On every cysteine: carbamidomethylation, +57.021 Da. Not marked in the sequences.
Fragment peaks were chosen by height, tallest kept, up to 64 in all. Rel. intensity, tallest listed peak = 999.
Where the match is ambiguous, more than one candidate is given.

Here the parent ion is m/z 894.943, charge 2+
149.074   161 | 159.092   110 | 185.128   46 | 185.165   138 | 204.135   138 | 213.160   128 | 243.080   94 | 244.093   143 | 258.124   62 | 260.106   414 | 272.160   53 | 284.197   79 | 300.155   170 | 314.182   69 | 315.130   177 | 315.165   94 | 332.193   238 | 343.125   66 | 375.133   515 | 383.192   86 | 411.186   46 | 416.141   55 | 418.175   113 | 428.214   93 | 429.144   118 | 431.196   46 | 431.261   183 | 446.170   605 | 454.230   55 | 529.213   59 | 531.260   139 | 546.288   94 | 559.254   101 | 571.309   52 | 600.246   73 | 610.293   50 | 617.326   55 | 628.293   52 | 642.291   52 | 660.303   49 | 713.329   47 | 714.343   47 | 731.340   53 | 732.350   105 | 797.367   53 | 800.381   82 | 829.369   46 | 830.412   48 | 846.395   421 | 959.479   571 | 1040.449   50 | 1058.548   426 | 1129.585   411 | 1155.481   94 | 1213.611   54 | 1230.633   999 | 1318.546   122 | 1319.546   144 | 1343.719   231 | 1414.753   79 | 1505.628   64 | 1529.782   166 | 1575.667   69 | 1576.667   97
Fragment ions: y_2 at 204.135 | y_3 at 332.193 | y_4 at 431.261 | y_5 at 546.288 | y_6 at 617.326 | y_7 at 732.350 | y_8 at 846.395 | y_9 at 959.479 | y_10 at 1058.548 | y_11 at 1129.585 | y_12 at 1230.633 | y_13 at 1343.719 | y_14 at 1414.753 | y_15 at 1529.782 | b_2 at 260.106 | b_3 at 375.133 | b_4 at 446.170 | b_5 at 559.254 | b_6 at 660.303 | b_7 at 731.340 | b_8 at 830.412 | y_3-18 at 314.182 | y_3-17 at 315.165 | y_7-18 at 714.343 | y_8-17 at 829.369 | y_12-17 at 1213.611 | b_2-17 at 243.080 | b_4-17 at 429.144 | b_6-18 at 642.291 | b_7-18 at 713.329 | a_4 at 418.175 | a_5 at 531.260 | internal-AI at 185.128 | internal-VI-28 at 185.165 | internal-VI at 213.160 | internal-QD at 244.093 | internal-TAV at 272.160 | internal-AVI at 284.197 | internal-DAI at 300.155 | internal-QDA at 315.130 | internal-NS(fo)AD at 416.141 | internal-QDAI at 428.214
Plausible peptides: {"MQDAITAVINS(fo)ADVQGK": 0.90}
Modifications: formylation on S11
Monoisotopic mass: 1787.8724 Da
Protein's organism: Synechocystis sp.
Precursor neutral mass: 1787.871 Da
Residues whose order the peaks leave open: M1-Q2, G16-K17

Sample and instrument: Species: Synechocystis sp. PCC 6803 substr. GT-I. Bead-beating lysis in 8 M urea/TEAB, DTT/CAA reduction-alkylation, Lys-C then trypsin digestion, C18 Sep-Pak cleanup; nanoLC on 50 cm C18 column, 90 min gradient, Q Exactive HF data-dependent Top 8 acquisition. The sample: strain: PCC 6803 substrain GT-I; material: cells; medium: BG-11; setting: turbidostat photobioreactor, artificial day-night light regime, 7% CO2. Enzymatic digestion was performed using trypsin. Which instrument and fragmentation? Q Exactive HF and HCD.